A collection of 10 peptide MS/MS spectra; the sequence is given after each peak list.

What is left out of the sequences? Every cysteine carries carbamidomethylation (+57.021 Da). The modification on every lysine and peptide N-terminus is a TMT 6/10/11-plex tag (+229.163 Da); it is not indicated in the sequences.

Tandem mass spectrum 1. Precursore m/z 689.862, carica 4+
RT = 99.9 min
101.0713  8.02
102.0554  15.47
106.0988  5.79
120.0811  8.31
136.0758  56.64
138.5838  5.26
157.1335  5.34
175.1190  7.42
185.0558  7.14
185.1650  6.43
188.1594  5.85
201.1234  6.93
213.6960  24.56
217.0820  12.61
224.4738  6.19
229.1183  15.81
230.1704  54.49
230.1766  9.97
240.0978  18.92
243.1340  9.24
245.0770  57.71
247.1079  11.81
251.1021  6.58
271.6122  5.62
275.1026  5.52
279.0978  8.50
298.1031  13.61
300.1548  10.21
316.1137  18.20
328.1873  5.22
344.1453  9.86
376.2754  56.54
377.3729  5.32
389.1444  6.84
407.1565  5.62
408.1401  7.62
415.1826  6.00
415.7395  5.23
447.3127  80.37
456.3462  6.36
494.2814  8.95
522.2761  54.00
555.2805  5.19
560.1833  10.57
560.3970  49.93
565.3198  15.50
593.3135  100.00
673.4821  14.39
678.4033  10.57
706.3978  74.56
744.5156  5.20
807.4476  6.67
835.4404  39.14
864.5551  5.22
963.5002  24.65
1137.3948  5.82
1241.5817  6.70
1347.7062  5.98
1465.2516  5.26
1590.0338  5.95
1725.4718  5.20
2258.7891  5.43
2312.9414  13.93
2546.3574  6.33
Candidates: {"YEALEQYDEADEVLDAIIAK": "99%"}
Monoisotopic mass: 2755.4210 Da
Explained intensity: 79%
Matched peaks:
  376.28 y(1)
  447.31 y(2)
  560.40 y(3)
  673.48 y(4)
  744.52 y(5)
  522.28 b(2)
  593.31 b(3)
  706.40 b(4)
  835.44 b(5)
  963.50 b(6)
  1241.58 b(8)
  494.28 a(2)
  565.32 a(3)
  678.40 a(4)
  807.45 a(5)
  201.12 int. EV-28
  217.08 int. DE-28
  229.12 int. EV
  243.13 int. LE
  245.08 int. DE
  251.10 int. YD-28
  279.10 int. YD
  298.10 int. DEA-18
  300.15 int. LDA
  316.11 int. DEA
  328.19 int. VLD
  344.15 int. DEV
  407.16 int. QYD
  408.14 int. YDE
  415.18 int. ADEV
  101.07 imm Q
  102.06 imm E
  136.08 imm Y
  230.17 whole tag

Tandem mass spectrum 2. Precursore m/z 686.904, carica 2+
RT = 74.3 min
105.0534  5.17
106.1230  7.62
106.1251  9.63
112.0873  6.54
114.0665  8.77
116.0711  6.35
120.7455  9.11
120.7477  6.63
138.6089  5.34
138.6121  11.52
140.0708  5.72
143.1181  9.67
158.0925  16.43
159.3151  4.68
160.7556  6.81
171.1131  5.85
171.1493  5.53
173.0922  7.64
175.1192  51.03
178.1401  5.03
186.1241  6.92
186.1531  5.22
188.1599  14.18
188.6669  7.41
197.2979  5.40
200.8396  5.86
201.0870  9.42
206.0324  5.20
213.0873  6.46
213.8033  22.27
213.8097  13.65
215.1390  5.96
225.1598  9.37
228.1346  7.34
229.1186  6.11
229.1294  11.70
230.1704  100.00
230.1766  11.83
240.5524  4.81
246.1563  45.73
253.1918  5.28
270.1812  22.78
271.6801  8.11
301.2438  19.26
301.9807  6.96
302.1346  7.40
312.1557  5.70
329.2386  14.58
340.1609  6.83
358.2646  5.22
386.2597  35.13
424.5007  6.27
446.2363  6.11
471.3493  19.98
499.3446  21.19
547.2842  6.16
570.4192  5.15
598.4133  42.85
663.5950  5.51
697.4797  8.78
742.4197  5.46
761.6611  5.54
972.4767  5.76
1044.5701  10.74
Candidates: {"VGIVVETAEAR": "99%"}
Monoisotopic mass: 1371.7925 Da
Explained intensity: 63%
Protein: Glutamate synthase [NADH] (Glts, M9NFH8)
Matched peaks:
  175.12 y(1)
  246.16 y(2)
  446.24 y(4)
  547.28 y(5)
  1044.57 y(10)
  329.24 b(1)
  386.26 b(2)
  499.34 b(3)
  598.41 b(4)
  697.48 b(5)
  158.09 y(1)-17
  229.13 y(2)-17
  301.24 a(1)
  358.26 a(2)
  471.35 a(3)
  570.42 a(4)
  143.12 int. GI-28
  171.11 int. GI
  173.09 int. TA
  201.09 int. AE
  229.12 int. VE
  270.18 int. GIV
  302.13 int. ETA
  112.09 imm R-17
  230.17 whole tag

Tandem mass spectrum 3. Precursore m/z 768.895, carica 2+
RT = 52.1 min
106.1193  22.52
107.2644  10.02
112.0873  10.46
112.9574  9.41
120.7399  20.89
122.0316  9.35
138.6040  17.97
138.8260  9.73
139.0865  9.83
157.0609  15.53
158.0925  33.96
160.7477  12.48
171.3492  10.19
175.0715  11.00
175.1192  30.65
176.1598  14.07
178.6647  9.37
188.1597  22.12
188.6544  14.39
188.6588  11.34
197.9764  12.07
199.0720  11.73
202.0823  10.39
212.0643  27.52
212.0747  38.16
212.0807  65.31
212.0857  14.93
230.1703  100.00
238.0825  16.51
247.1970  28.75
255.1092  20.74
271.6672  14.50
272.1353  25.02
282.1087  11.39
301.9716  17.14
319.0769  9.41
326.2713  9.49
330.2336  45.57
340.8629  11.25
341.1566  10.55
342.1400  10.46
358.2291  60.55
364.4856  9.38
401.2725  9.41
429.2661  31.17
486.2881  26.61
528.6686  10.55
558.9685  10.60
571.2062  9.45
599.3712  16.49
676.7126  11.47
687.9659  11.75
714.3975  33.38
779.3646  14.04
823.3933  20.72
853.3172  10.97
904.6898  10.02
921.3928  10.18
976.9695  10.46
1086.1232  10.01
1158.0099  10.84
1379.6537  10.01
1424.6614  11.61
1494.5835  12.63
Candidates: {"QAGLDTTASSSNR": "99%"}
Monoisotopic mass: 1535.7743 Da
Explained intensity: 38%
Matched peaks:
  175.12 y(1)
  823.39 y(8)
  358.23 b(1)
  429.27 b(2)
  486.29 b(3)
  599.37 b(4)
  714.40 b(5)
  158.09 y(1)-17
  272.14 y(2)-17
  921.39 y(9)-17
  330.23 a(1)
  401.27 a(2)
  112.09 imm R-17
  230.17 whole tag

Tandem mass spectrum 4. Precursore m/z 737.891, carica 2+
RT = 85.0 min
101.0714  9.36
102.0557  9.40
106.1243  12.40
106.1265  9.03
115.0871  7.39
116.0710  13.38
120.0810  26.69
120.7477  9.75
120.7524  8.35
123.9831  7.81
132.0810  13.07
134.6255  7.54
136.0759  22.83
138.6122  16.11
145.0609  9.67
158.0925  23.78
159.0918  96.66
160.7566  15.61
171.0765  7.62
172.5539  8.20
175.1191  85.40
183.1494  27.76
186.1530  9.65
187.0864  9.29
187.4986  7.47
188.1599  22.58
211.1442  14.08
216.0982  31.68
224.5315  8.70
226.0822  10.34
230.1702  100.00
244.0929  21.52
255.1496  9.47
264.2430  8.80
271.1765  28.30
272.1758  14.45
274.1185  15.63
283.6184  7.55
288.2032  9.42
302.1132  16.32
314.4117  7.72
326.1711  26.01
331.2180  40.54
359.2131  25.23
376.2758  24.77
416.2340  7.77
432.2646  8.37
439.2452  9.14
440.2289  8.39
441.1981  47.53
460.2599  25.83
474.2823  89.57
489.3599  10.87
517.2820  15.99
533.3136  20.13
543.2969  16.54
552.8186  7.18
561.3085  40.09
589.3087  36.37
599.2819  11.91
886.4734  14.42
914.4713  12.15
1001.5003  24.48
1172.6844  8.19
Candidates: {"ETTPLDDWLR": "99%"}
Monoisotopic mass: 1473.7666 Da
Explained intensity: 64%
Protein: Mediator of RNA polymerase II transcription subunit 13 (skd, Q7KTX8)
Matched peaks:
  175.12 y(1)
  288.20 y(2)
  474.28 y(3)
  589.31 y(4)
  914.47 y(7)
  359.21 b(1)
  460.26 b(2)
  561.31 b(3)
  886.47 b(6)
  1001.50 b(7)
  158.09 y(1)-17
  271.18 y(2)-17
  543.30 b(3)-18
  331.22 a(1)
  432.26 a(2)
  533.31 a(3)
  183.15 int. PL-28
  211.14 int. PL
  274.12 int. DW-28
  302.11 int. DW
  326.17 int. PLD
  441.20 int. PLDD
  102.06 imm E
  159.09 imm W
  230.17 whole tag

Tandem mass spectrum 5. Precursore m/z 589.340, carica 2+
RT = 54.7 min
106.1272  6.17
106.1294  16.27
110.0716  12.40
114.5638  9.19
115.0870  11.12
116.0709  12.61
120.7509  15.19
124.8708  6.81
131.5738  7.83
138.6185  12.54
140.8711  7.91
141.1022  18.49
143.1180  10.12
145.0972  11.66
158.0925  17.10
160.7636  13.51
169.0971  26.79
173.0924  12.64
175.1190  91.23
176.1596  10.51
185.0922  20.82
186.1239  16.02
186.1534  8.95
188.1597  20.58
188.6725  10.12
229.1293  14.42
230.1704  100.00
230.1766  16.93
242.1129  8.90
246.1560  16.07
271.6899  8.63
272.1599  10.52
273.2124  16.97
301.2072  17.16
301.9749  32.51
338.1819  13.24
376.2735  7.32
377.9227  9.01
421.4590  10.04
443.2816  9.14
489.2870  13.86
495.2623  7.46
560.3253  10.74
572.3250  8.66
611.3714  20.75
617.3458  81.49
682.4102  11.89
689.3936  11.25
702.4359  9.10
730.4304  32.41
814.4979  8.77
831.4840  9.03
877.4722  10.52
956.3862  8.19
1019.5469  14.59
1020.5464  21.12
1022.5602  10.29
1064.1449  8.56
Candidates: {"ATSAGLTTAR": "99%"}
Monoisotopic mass: 1176.6665 Da
Explained intensity: 46%
Protein: tRNA (guanine(9)-N(1))-methyltransferase Trmt10A (Trmt10A, Q9VR56)
Matched peaks:
  175.12 y(1)
  246.16 y(2)
  689.39 y(7)
  877.47 y(9)
  301.21 b(1)
  489.29 b(3)
  560.33 b(4)
  617.35 b(5)
  730.43 b(6)
  831.48 b(7)
  158.09 y(1)-17
  229.13 y(2)-17
  273.21 a(1)
  702.44 a(6)
  272.16 int. GLT
  230.17 whole tag

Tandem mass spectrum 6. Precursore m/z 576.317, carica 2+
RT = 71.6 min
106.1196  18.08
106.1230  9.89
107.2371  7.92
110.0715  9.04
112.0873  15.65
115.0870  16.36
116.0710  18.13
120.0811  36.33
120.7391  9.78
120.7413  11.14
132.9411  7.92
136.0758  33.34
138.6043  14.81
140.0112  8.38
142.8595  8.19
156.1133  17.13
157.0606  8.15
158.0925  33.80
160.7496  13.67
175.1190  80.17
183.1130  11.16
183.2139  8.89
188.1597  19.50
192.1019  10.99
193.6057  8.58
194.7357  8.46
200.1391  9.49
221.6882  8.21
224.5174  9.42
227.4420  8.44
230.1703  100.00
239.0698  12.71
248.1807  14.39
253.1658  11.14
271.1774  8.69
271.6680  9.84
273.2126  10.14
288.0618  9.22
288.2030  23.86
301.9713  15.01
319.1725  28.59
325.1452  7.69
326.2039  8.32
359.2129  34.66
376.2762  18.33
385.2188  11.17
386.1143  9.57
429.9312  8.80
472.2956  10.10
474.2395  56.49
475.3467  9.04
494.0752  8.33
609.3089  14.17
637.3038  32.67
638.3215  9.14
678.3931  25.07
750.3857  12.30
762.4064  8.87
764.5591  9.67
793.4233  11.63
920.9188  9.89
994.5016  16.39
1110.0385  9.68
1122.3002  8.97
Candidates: {"EDYLNLR": "99%"}
Monoisotopic mass: 1150.6185 Da
Explained intensity: 46%
Protein: Nucleolar protein 6 (Mat89Ba, Q8IH00)
Matched peaks:
  175.12 y(1)
  288.20 y(2)
  678.39 y(5)
  793.42 y(6)
  359.21 b(1)
  474.24 b(2)
  637.30 b(3)
  750.39 b(4)
  158.09 y(1)-17
  271.18 y(2)-17
  385.22 y(3)-17
  609.31 a(3)
  112.09 imm R-17
  136.08 imm Y
  230.17 whole tag

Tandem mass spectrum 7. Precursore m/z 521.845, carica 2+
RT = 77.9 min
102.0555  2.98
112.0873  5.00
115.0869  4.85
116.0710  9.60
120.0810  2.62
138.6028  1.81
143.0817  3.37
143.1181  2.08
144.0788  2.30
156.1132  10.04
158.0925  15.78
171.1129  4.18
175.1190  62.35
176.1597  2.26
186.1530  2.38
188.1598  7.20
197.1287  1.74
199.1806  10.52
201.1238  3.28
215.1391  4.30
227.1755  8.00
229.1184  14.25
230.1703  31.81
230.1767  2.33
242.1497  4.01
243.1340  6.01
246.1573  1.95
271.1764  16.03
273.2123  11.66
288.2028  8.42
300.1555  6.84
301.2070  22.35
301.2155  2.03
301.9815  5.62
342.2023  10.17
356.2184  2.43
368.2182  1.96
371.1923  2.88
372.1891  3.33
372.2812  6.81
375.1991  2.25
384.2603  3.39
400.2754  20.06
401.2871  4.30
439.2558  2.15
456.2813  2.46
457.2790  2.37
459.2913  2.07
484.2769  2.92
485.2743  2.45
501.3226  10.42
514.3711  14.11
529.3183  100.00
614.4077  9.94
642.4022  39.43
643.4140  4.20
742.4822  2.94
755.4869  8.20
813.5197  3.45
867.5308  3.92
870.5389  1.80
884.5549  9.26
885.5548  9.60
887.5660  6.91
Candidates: {"AVEIILR": "99%"}
Monoisotopic mass: 1041.6749 Da
Explained intensity: 77%
Protein: DNA replication licensing factor Mcm6 (Mcm6, Q9V461)
Matched peaks:
  175.12 y(1)
  288.20 y(2)
  401.29 y(3)
  514.37 y(4)
  643.41 y(5)
  742.48 y(6)
  301.21 b(1)
  400.28 b(2)
  529.32 b(3)
  642.40 b(4)
  755.49 b(5)
  158.09 y(1)-17
  271.18 y(2)-17
  384.26 y(3)-17
  273.21 a(1)
  372.28 a(2)
  501.32 a(3)
  614.41 a(4)
  199.18 int. II-28
  201.12 int. VE-28
  215.14 int. EI-28
  227.18 int. II
  229.12 int. VE
  243.13 int. EI
  342.20 int. VEI
  356.22 int. EII
  102.06 imm E
  112.09 imm R-17
  230.17 whole tag

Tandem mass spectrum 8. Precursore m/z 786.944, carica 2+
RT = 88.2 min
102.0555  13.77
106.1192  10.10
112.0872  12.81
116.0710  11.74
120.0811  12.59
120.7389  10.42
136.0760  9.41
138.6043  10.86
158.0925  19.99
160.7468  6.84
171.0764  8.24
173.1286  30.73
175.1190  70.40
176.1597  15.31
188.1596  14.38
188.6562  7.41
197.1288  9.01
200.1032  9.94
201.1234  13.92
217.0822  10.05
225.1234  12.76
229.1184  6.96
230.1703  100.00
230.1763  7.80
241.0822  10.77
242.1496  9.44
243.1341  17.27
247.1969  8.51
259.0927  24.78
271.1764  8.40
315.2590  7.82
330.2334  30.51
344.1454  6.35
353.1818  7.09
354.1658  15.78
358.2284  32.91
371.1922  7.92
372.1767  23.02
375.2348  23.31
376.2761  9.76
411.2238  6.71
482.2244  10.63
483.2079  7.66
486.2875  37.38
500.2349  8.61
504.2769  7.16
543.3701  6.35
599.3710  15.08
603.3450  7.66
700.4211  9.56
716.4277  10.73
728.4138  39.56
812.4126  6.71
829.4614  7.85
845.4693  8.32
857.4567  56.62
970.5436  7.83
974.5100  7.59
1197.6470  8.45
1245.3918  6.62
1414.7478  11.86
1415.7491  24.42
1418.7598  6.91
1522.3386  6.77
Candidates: {"QQLEEIVESIR": "99%"}
Monoisotopic mass: 1571.8722 Da
Explained intensity: 59%
Protein: FI18256p1 (Pop1, Q7KVW2)
Matched peaks:
  175.12 y(1)
  375.23 y(3)
  504.28 y(4)
  603.35 y(5)
  716.43 y(6)
  845.47 y(7)
  974.51 y(8)
  358.23 b(1)
  486.29 b(2)
  599.37 b(3)
  728.41 b(4)
  857.46 b(5)
  970.54 b(6)
  158.09 y(1)-17
  271.18 y(2)-17
  1197.65 y(10)-18
  330.23 a(1)
  700.42 a(4)
  829.46 a(5)
  353.18 int. QLE-18
  354.17 int. LEE-18
  371.19 int. QLE
  372.18 int. LEE
  500.23 int. QLEE
  102.06 imm E
  112.09 imm R-17
  230.17 whole tag

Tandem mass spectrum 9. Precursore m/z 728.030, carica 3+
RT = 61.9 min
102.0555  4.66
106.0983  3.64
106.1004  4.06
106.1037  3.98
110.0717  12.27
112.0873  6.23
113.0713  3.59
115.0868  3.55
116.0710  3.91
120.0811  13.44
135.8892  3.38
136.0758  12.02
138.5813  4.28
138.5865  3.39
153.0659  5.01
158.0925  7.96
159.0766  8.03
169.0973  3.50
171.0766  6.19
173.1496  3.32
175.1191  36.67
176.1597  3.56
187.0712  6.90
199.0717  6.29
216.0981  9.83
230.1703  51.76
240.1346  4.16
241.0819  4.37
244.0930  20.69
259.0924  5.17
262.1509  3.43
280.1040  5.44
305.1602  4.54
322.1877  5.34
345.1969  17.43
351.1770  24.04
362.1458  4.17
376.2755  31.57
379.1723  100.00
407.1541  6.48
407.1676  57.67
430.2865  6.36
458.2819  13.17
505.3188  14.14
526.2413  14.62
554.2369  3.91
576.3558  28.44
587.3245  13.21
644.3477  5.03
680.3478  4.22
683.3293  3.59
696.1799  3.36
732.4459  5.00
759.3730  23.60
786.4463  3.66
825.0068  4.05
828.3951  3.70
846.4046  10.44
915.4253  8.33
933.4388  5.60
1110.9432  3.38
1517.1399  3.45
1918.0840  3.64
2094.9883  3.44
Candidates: {"DIEGDSSTGTEEGVAEK": "99%"}
Monoisotopic mass: 2181.0690 Da
Explained intensity: 34%
Protein: Nucleoprotein TPR (Mgtor, A1Z8P9)
Matched peaks:
  376.28 y(1)
  505.32 y(2)
  576.36 y(3)
  732.45 y(5)
  345.20 b(1)
  458.28 b(2)
  587.32 b(3)
  644.35 b(4)
  759.37 b(5)
  846.40 b(6)
  933.44 b(7)
  828.40 b(6)-18
  915.43 b(7)-18
  430.29 a(2)
  102.06 imm E
  230.17 whole tag

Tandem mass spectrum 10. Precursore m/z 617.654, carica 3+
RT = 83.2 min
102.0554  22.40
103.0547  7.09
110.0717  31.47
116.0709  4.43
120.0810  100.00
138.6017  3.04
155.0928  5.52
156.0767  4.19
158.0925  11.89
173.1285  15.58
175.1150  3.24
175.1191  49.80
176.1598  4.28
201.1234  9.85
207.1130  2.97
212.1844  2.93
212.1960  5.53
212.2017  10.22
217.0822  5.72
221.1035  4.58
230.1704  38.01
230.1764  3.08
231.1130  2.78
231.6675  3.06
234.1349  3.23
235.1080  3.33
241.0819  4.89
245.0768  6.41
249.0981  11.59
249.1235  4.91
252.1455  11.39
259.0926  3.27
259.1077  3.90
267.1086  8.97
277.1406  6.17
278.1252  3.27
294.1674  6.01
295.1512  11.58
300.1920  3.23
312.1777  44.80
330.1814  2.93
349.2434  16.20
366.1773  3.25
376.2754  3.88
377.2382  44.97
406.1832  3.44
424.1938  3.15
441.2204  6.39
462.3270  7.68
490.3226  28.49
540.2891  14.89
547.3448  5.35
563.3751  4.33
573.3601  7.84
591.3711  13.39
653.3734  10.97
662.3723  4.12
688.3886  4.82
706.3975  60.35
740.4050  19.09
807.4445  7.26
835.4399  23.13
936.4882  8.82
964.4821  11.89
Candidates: {"FITDEEFSIVEHR": "99%"}
Monoisotopic mass: 1849.9413 Da
Explained intensity: 86%
Protein: Egg-derived tyrosine phosphatase, isoform C (EDTP, A1ZAS8)
Matched peaks:
  175.12 y(1)
  312.18 y(2)
  441.22 y(3)
  540.29 y(4)
  653.37 y(5)
  740.41 y(6)
  377.24 b(1)
  490.32 b(2)
  591.37 b(3)
  706.40 b(4)
  835.44 b(5)
  964.48 b(6)
  158.09 y(1)-17
  294.17 y(2)-18
  295.15 y(2)-17
  424.19 y(3)-17
  573.36 b(3)-18
  688.39 b(4)-18
  349.24 a(1)
  462.33 a(2)
  563.38 a(3)
  807.44 a(5)
  936.49 a(6)
  173.13 int. SI-28
  201.12 int. SI
  207.11 int. FS-28
  217.08 int. TD
  235.11 int. FS
  241.08 int. EE-18
  245.08 int. DE
  249.10 int. EH-18
  259.09 int. EE
  267.11 int. EH
  300.19 int. SIV
  366.18 int. VEH
  102.06 imm E
  110.07 imm H
  120.08 imm F
  230.17 whole tag

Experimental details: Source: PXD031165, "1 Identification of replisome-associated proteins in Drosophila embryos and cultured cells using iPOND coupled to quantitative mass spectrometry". Sample organism: Drosophila melanogaster. iPOND (isolation of proteins on nascent DNA) coupled to TMT quantitative proteomics was used to identify replication fork-associated proteins in post-MZT Drosophila embryos and cultured S2 cells. EdU pulse-labelled samples were compared with thymidine chase controls across biological replicates multiplexed in one TMT experiment per system. The sample: material: whole embryos; time: 3-5 h after egg laying (post-MZT); extract: iPOND streptavidin pull-down of EdU-labelled nascent chromatin; multiplexed conditions: EdU pulse and thymidine chase replicates. Digestion of the proteins employed trypsin. For these spectra the fragmentation method was HCD.